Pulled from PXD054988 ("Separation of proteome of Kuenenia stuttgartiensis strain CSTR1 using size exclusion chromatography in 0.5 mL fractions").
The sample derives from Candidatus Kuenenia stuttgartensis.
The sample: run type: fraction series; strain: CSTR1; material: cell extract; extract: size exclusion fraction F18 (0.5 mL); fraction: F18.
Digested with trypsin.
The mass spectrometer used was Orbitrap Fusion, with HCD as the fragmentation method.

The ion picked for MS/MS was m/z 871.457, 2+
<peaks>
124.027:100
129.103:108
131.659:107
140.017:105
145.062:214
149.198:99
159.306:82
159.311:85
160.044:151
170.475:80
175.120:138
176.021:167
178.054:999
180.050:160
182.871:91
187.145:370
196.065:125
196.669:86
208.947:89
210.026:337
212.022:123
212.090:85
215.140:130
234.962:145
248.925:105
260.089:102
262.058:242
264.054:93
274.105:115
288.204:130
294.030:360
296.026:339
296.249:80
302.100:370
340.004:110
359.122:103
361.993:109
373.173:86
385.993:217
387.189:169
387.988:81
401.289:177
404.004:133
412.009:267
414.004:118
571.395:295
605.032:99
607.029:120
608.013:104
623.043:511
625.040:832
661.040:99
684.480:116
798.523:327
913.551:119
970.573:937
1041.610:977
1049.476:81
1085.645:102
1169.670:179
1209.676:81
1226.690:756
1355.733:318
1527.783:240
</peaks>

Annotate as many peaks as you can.
| m/z | ion |
|---|---|
| 175.120 | y1 |
| 187.145 | a2 |
| 215.140 | b2 |
| 288.204 | y2 |
| 359.122 | int. D(cam)EG |
| 387.189 | b3 |
| 401.289 | y3 |
| 571.395 | y5 |
| 684.480 | y6 |
| 798.523 | y7 |
| 913.551 | y8 |
| 970.573 | y9 |
| 1041.610 | y10 |
| 1169.670 | y11 |
| 1226.690 | y12 |
| 1355.733 | y13 |
| 1527.783 | y14 |

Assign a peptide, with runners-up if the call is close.
TLD(cam)EGQAGDNLGLLLR [fairly high]

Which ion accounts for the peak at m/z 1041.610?
m/z 1041.610 is y10: the last 10 residues (AGDNLGLLLR), charge 1+.